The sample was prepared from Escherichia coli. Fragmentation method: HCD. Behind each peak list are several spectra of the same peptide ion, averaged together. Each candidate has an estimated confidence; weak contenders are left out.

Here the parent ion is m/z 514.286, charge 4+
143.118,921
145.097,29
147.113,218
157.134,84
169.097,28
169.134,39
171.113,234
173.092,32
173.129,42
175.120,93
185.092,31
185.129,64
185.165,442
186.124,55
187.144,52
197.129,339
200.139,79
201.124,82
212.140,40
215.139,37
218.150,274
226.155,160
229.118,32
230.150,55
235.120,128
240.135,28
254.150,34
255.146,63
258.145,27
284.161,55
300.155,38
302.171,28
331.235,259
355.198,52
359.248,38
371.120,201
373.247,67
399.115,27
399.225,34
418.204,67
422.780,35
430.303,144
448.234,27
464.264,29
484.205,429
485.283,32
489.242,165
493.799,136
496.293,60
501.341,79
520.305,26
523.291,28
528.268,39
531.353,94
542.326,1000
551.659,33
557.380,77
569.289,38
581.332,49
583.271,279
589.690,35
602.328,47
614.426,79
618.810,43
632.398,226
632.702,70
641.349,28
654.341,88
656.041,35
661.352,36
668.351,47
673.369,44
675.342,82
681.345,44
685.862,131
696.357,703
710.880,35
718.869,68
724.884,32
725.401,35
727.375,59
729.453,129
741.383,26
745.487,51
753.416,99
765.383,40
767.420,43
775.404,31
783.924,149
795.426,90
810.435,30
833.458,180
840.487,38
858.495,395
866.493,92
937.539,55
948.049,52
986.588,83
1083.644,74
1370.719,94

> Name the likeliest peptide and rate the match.
AVIVIM[Carbamidomethyl]GDDPKEDLAVLAK
Confidence: probable, 85%
Competing matches: [Carbamidomethyl]-AVIVIMGDDPKEDLAVLAK [outside chance, 10%]
The site of the modification is ambiguous.

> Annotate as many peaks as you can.
143.118,a2
147.113,y1
157.134,internal-LA-CO
171.113,b2
185.129,internal-LA
200.139,y2-H2O
201.124,y2-NH3
218.150,y2
226.155,internal-PK
229.118,internal-DL
230.150,internal-KE-CO
240.135,internal-KE-H2O
258.145,internal-KE
300.155,internal-DLA
331.235,y3
355.198,internal-PKE
399.225,internal-DLAV
430.303,y4
485.283,y9-NH3^2+
493.799,y9^2+
501.341,y5
542.326,y10^2+
614.426,y6
654.341,b12-H2O^2+
685.862,y13^2+
729.453,y7
840.487,y8-H2O
858.495,y8
986.588,y9
1083.644,y10
1370.719,y13

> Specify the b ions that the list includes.
b2.

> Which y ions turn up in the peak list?
y1, y2, y3, y4, y5, y6, y7, y8, y9, y10 and y13.

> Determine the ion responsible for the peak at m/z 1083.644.
m/z 1083.644 is labelled y10, which refers to the last 10 residues (PKEDLAVLAK), charge 1+.

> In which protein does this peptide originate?
Inner membrane lipoprotein DcrB (dcrB, P0AEE1), residues 83 to 101.